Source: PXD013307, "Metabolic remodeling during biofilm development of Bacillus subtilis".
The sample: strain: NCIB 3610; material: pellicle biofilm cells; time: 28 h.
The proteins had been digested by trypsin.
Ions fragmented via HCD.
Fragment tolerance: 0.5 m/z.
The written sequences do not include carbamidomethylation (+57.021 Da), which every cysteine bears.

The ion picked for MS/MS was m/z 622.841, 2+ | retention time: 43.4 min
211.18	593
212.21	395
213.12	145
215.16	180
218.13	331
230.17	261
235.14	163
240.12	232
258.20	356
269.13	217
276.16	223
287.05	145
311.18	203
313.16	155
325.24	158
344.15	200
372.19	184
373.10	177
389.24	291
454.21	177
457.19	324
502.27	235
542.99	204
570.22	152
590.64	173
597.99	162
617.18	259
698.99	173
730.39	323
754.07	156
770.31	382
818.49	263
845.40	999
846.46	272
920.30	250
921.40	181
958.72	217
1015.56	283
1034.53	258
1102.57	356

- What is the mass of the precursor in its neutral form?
  In daltons, 1243.667, from (m/z − 1.00728) × 2.

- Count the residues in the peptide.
  It contains 12 residues.

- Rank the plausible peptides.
  AASGIDIDLIEK (99%)

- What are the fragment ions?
  230.17 = b3; 269.13 = b4-H2O; 276.16 = y2; 287.05 = b4; 372.19 = a5 or y3-NH3; 389.24 = y3; 502.27 = y4; 730.39 = y6; 845.40 = y7; 846.46 = y7 13C; 1015.56 = y9; 1102.57 = y10

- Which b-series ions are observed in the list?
  b3 and b4.

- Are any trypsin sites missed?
  Zero missed sites.